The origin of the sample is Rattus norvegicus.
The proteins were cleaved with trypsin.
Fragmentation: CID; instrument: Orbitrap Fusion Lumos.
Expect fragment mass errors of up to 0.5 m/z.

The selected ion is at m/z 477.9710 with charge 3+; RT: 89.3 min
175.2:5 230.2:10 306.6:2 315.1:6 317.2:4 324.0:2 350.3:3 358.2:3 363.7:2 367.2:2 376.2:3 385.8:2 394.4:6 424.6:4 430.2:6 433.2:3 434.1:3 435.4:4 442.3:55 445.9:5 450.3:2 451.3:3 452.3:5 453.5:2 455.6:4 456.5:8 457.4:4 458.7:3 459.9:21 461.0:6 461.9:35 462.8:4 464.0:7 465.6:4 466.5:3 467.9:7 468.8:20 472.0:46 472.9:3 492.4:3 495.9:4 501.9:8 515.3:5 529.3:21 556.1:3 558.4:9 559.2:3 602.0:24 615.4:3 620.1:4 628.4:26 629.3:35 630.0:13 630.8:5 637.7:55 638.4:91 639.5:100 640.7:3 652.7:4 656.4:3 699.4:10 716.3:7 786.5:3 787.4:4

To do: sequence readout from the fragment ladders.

The neutral mass is 1430.891 Da for the 3+ precursor at m/z 477.9710.

b ions in order from the N-terminus, measured from a proton (1.007):
b1 317.2: +316.2 = S with the terminal +229.16
b2 430.2: +113.0 = L/I
b3 529.3: +99.1 = V
b4 628.4: +99.1 = V
b5 699.4: +71.0 = A
b6 786.5: +87.1 = S
Between the last b ion and the whole peptide (MH+ - H2O): 627.4 = a gap of unknown composition

From these steps alone: (+229.16)-SLVVAS(627.4 Da). Mass does not tell L from I, so L stands for either.

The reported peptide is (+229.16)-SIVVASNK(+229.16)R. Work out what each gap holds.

627.4: NK(+229.16)R, 627.402 by calculation
The whole peptide comes to 1430.897 Da, against 1430.891 measured.

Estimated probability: 99%
Peak identities: 175.2 -> y1 | 317.2 -> b1 | 430.2 -> b2 | 472.0 -> precursor-H2O+++ | 501.9 -> y7++ | 529.3 -> b3 | 558.4 -> y8++ | 628.4 -> b4 | 629.3 -> b8++ | 699.4 -> b5 | 786.5 -> b6